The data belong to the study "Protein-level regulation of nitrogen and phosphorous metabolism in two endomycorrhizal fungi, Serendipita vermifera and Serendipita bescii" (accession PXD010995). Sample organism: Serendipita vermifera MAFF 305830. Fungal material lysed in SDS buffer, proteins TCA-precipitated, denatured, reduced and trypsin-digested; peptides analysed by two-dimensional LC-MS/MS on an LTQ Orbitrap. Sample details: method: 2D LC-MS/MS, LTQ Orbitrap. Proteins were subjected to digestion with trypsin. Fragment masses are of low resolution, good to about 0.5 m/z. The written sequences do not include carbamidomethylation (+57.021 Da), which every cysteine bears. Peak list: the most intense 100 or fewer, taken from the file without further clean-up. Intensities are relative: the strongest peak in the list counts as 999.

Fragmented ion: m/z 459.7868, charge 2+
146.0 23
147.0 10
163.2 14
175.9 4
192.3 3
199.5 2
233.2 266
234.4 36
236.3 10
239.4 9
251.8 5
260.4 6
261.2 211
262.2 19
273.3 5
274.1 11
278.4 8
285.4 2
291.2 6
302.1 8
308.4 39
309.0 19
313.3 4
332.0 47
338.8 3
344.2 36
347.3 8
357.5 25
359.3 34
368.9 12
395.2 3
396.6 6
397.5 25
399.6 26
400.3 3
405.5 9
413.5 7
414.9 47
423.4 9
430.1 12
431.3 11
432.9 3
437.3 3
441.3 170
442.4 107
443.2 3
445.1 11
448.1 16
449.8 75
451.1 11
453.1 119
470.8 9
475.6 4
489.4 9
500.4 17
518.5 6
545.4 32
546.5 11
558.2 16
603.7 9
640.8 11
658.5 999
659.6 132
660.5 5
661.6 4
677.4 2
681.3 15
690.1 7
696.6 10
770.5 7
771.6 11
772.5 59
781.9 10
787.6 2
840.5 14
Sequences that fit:
1. FILDGLLK - 95%
Monoisotopic mass: 917.5586 Da | Share of listed intensity explained: 58% | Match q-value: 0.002 | Stretches of unproven order: F1-I2, D4-L7
Peak labels:
a2: 233.2
b2: 261.2
y5: 545.4
y5 isotope: 546.5
y6: 658.5
y6 isotope: 659.6
b7: 772.5